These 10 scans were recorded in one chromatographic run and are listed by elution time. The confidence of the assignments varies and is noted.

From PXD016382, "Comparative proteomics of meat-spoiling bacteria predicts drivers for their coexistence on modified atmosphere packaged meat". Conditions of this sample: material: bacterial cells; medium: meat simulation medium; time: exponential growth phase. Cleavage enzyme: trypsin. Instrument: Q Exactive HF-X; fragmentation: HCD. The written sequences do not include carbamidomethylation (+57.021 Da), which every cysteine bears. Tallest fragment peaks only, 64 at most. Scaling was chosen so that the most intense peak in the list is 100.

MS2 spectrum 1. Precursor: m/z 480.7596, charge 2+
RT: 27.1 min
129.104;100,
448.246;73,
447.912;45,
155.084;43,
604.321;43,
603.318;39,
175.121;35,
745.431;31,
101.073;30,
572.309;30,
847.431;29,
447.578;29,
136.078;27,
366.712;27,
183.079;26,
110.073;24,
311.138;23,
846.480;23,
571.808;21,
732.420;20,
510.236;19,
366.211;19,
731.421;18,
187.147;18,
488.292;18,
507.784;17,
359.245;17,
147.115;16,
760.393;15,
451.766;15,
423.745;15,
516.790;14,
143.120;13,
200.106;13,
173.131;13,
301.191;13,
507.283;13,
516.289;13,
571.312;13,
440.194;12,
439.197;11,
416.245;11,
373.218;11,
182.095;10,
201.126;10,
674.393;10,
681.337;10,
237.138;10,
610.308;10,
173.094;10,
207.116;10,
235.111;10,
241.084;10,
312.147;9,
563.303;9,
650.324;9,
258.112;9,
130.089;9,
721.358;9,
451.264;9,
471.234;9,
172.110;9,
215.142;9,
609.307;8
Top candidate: LSNEQLEK
Conf.: 0.90
Order taken from the database: N3-E7
What each peak is: {"y1": 147.115, "a2": 173.131, "b2": 201.126, "y6": 760.393, "y7": 847.431}

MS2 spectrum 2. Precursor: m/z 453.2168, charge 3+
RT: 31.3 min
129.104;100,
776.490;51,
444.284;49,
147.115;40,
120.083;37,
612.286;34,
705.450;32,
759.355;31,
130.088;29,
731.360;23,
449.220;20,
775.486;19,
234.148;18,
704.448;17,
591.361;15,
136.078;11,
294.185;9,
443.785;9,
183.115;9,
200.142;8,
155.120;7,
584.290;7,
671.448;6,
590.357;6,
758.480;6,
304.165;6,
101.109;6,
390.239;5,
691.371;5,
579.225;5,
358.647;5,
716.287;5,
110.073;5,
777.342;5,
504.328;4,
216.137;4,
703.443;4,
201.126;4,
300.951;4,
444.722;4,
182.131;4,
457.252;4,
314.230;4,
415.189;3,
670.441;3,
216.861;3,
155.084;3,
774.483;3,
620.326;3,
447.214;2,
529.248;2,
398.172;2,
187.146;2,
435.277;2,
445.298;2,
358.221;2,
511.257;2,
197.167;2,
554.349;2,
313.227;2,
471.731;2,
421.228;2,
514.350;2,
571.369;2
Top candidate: QATDIIHCDER
Conf.: 0.90
Order taken from the database: Q1-T3, C8-D9, E10-R11
What each peak is: {"immonium H": 110.073, "y2": 304.165, "y5^2": 358.647, "b4-H2O": 398.172, "y6^2": 415.189, "precursor-H2O^3": 447.214, "y7^2": 471.731, "b5-H2O": 511.257, "y8^2": 529.248, "y4": 579.225, "y5": 716.287}
Probable co-eluting peptide: KAISLGVSK, 2+, precursor 451.79. Ions: y1 147.115, b2 200.142, y2 234.148, b3 313.227, y4 390.239, y6 590.357, y7 703.443, y8 774.483

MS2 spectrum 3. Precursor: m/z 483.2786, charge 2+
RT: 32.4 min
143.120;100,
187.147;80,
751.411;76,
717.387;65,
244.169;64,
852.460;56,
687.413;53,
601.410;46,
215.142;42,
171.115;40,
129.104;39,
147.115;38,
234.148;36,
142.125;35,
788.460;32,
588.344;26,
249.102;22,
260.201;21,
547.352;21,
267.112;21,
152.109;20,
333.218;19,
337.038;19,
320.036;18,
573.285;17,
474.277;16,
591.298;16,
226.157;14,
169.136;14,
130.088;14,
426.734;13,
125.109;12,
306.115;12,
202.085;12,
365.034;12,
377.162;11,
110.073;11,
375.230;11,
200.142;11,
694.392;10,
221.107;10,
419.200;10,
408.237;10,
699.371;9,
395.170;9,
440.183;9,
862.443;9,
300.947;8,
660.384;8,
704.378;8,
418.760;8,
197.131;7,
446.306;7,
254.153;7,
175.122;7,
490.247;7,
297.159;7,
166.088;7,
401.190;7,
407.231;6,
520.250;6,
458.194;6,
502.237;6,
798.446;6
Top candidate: LTGM(ox)TLVSK
Conf.: 0.99
Order taken from the database: none
What each peak is: {"y1-H2O": 129.104, "y1-NH3": 130.088, "y1": 147.115, "a2": 187.147, "b2-H2O": 197.131, "b2": 215.142, "y2": 234.148, "a3": 244.169, "b3-H2O": 254.153, "int TGM(ox)": 306.115, "y3": 333.218, "b4-H2O": 401.190, "b4": 419.200, "y8^2": 426.734, "y4": 446.306, "b5-H2O": 502.237, "b5": 520.250, "y5": 547.352, "y7-CH4SO": 687.413, "y6": 694.392, "y7": 751.411, "y8-CH4SO": 788.460, "y8": 852.460}

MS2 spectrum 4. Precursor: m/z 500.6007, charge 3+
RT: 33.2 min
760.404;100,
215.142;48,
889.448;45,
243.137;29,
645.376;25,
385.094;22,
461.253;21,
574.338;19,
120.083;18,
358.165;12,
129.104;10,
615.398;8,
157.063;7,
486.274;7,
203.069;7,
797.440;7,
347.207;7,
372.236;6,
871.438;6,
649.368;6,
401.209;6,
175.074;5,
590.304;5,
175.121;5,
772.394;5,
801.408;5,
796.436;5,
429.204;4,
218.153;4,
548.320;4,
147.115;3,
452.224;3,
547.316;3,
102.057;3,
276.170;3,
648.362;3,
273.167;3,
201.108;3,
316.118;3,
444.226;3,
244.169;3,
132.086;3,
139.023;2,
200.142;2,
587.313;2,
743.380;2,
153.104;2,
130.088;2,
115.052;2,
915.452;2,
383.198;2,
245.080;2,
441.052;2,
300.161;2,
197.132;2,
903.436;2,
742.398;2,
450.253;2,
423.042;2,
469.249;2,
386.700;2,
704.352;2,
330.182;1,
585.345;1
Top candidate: SKGNVVNPDDVVEK
Conf.: 0.90
Order taken from the database: S1-V5, D9-E13
What each peak is: {"immonium E": 102.057, "y1-H2O": 129.104, "y1-NH3": 130.088, "y1": 147.115, "y7^2": 401.209, "b5-NH3": 469.249, "b5": 486.274, "b6": 585.345, "y6": 704.352, "b8": 796.436, "y7": 801.408, "y8": 915.452}

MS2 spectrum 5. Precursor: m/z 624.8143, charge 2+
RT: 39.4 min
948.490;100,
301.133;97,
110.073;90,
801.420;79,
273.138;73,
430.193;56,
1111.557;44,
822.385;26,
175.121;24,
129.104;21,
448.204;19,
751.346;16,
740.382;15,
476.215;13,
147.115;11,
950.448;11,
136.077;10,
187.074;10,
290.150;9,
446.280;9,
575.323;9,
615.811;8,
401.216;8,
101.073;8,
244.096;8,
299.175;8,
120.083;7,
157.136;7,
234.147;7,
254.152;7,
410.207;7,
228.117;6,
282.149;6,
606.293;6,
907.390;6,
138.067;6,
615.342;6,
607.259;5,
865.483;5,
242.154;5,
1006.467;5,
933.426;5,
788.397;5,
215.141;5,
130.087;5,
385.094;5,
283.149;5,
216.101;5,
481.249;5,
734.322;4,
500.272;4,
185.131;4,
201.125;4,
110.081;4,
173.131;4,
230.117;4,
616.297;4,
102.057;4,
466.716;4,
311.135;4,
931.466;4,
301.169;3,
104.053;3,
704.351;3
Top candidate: HYFPEEALSR
Conf.: 0.99
Order taken from the database: P4-E5, A7-S9
What each peak is: {"immonium E": 102.057, "immonium H": 110.073, "immonium F": 120.083, "immonium Y": 136.077, "int AL-CO": 157.136, "int LS-CO": 173.131, "y1": 175.121, "int AL": 185.131, "int LS": 201.125, "a2": 273.138, "b2": 301.133, "y7^2": 401.216, "b3-H2O": 430.193, "y4": 446.280, "b3": 448.204, "y5": 575.323, "precursor-H2O^2": 615.811, "precursor-NH3^2": 616.297, "y7": 801.420, "y8-NH3": 931.466, "y8": 948.490, "y9": 1111.557}

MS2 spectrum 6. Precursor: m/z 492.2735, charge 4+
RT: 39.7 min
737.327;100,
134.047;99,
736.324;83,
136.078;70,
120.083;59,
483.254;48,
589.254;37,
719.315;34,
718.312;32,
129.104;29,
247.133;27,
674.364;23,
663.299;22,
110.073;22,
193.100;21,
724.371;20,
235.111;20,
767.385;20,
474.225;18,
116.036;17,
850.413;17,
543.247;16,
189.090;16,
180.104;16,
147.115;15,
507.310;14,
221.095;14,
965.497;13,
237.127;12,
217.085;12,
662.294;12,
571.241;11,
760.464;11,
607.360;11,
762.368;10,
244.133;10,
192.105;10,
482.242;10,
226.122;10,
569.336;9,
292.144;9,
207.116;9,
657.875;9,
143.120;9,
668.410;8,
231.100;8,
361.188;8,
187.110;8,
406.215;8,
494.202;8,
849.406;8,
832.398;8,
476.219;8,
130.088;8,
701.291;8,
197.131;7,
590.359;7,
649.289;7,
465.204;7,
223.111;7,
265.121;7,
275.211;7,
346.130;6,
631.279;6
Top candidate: TEKPIVYAVPGHPMVAEK
Conf.: 0.90
Order taken from the database: T1-E2, P4-I5, Y7-V9, P10-G11, P13-E17
What each peak is: {"immonium H": 110.073, "y1-H2O": 129.104, "y1-NH3": 130.088, "immonium Y": 136.078, "y1": 147.115, "b3^2": 180.104, "b2": 231.100, "int PGH": 292.144, "y7^2": 406.215, "y9^2": 483.254, "b5": 569.336, "b6": 668.410, "y6": 674.364, "y9": 965.497}

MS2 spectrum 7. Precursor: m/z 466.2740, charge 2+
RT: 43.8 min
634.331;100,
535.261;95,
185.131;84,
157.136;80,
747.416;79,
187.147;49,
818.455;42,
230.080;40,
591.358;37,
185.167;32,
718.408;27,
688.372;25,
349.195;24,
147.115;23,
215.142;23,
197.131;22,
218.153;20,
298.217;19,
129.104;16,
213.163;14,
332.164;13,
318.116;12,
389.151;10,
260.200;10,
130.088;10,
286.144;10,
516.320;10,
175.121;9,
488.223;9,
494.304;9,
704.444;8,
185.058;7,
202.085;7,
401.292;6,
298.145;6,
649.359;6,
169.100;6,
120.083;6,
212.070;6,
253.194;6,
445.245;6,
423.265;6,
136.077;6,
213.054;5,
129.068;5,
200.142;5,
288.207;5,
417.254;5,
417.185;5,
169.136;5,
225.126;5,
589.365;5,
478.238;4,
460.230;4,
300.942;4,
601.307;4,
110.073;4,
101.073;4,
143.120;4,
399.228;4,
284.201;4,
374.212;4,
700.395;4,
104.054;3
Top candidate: LAIVGEMAK
Conf.: 0.99
Order taken from the database: none
What each peak is: {"immonium M": 104.054, "y1-H2O": 129.104, "y1-NH3": 130.088, "y1": 147.115, "a2": 157.136, "b2": 185.131, "int IV-CO": 185.167, "y2-H2O": 200.142, "int IV": 213.163, "y2": 218.153, "int AIV": 284.201, "int VGE": 286.144, "b3": 298.217, "int GEM": 318.116, "y3-NH3": 332.164, "y3": 349.195, "y7^2": 374.212, "int IVGE": 399.228, "int VGEM": 417.185, "y4-H2O": 460.230, "y4": 478.238, "y5": 535.261, "y6": 634.331, "y7": 747.416, "y8": 818.455}
Probable co-eluting peptide: DNLPAYLK, 2+, precursor 467.26. Ions: b2 230.080, y2 260.200, y3 423.265, y4 494.304, y5 591.358, y6 704.444

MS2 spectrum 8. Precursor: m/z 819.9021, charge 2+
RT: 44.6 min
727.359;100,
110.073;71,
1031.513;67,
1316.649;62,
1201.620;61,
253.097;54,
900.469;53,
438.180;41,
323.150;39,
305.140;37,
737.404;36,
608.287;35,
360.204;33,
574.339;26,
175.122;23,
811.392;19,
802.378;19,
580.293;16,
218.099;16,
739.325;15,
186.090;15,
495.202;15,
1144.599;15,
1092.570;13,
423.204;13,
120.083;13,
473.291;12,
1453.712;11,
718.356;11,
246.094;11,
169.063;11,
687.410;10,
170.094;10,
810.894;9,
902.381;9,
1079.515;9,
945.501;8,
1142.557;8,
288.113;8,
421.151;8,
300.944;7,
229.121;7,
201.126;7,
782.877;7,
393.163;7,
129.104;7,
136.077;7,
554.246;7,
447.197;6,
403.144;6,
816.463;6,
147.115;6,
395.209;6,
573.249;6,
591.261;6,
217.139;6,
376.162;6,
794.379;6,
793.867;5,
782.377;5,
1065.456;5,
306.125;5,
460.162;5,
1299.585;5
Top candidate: GQHDGLMYYTIGQR
Conf.: 0.99
Order taken from the database: G1-Q2, G12-Q13
What each peak is: {"immonium H": 110.073, "immonium Y": 136.077, "b2-NH3": 169.063, "y1": 175.122, "b2": 186.090, "int HD": 253.097, "b3-H2O": 305.140, "b3-NH3": 306.125, "b3": 323.150, "y3": 360.204, "b4-NH3": 421.151, "int HDGL": 423.204, "b4": 438.180, "y4": 473.291, "b5": 495.202, "y5": 574.339, "a6": 580.293, "b6-NH3": 591.261, "b6": 608.287, "y12-H2O^2": 718.356, "y12^2": 727.359, "y6": 737.404, "b7": 739.325, "y13-H2O^2": 782.377, "y13-NH3^2": 782.877, "precursor-H2O^2": 810.894, "precursor-NH3^2": 811.392, "y7": 900.469, "y8": 1031.513, "b9": 1065.456, "y9": 1144.599, "y10": 1201.620, "y11": 1316.649, "y12": 1453.712}

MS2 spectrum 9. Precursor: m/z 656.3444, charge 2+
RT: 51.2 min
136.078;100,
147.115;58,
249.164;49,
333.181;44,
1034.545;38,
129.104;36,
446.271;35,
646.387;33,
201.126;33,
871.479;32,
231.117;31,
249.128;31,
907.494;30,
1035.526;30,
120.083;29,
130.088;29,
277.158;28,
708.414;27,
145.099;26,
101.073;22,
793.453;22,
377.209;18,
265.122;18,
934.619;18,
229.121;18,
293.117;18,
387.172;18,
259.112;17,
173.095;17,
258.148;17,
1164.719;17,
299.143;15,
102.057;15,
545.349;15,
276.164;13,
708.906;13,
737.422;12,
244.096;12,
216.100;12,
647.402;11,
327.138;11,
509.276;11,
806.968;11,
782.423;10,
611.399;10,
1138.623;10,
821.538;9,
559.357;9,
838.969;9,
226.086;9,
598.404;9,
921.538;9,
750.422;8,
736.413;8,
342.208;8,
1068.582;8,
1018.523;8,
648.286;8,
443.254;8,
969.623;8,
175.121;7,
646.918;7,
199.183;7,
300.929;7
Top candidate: EFQNFSLIGEK
Conf.: 0.90
Order taken from the database: E1-Q3
What each peak is: {"immonium Q": 101.073, "a1": 102.057, "immonium F": 120.083, "y1-H2O": 129.104, "y1-NH3": 130.088, "y1": 147.115, "a2": 249.128, "y2-H2O": 258.148, "b2-H2O": 259.112, "y2": 276.164, "y3": 333.181, "b3-H2O": 387.172, "y4": 446.271, "y9-H2O^2": 509.276, "y5": 559.357, "y6": 646.387, "b5-H2O": 648.286, "y7": 793.453, "y8": 907.494, "y9-NH3": 1018.523}
Probable co-eluting peptide: DIILRPIITEK, 2+, precursor 655.92. Ions: b2 229.121, b3 342.208, y3 377.209, b5 611.399, b7 821.538, b8 934.619, y8 969.623, b10 1164.719

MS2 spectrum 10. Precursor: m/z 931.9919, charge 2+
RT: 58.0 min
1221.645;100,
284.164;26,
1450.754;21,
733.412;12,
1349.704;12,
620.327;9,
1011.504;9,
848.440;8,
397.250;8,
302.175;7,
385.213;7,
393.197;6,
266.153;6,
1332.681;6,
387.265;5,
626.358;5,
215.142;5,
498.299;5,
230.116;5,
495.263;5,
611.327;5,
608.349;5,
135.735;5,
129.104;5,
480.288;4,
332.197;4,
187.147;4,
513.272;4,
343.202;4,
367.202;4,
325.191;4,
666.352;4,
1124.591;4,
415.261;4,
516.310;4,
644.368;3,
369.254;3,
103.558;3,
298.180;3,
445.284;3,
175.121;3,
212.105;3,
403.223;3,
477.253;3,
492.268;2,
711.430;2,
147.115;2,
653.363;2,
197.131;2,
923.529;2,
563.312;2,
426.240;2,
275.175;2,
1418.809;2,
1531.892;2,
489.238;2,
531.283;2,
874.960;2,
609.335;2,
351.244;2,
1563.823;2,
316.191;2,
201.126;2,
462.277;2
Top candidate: KIFDEEALNELADSIR
Conf.: 0.60
What each peak is: {"y1": 175.121}